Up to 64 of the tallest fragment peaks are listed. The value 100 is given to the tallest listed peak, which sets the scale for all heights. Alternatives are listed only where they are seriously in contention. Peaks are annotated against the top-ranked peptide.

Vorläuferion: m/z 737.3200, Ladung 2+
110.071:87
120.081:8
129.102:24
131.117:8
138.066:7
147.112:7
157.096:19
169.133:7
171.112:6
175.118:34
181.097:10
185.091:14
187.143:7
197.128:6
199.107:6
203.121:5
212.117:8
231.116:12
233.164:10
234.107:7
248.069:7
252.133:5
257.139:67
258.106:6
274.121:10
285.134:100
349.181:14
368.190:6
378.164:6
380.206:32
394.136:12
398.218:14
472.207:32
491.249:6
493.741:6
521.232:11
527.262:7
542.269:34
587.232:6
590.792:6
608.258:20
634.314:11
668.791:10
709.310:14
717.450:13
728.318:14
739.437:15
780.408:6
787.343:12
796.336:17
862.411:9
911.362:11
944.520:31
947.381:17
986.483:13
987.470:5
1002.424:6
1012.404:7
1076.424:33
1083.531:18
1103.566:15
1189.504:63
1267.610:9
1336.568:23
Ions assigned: 175.118 y1, 472.207 y3, 587.232 y4, 787.343 y6, 947.381 y7, 1076.424 y8, 1189.504 y9, 1336.568 y10, 668.791 y10²⁺, 285.134 b2, 398.218 b3, 527.262 b4, 1002.424 b8, 380.206 b3-H2O, 257.139 a2, 728.318 p-H2O²⁺, 248.069 int. C[Carbamidomethyl]S, 110.071 imm(H), 120.081 imm(F)
Shortlist:
1. HFIEC[Carbamidomethyl]SLDC[Carbamidomethyl]HR 99%
PTMs: carbamidomethylation on C5 and carbamidomethylation on C9; Monoisotopic mass: 1472.6289 Da; Share of listed intensity explained: 53%; Bond coverage: 8 of 10; Taxon: Homo sapiens; Order taken from the database: S6-L7, C9-H10

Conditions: Sampled organism(s): Homo sapiens. Sample conditions: strain: K562; treatment: none (nuclear proteome); extract: nuclear extract, FASP digest; method: label-free, SAX fractionation; fraction: SAX pH 11. Digestion of the proteins employed trypsin. These are HCD spectra.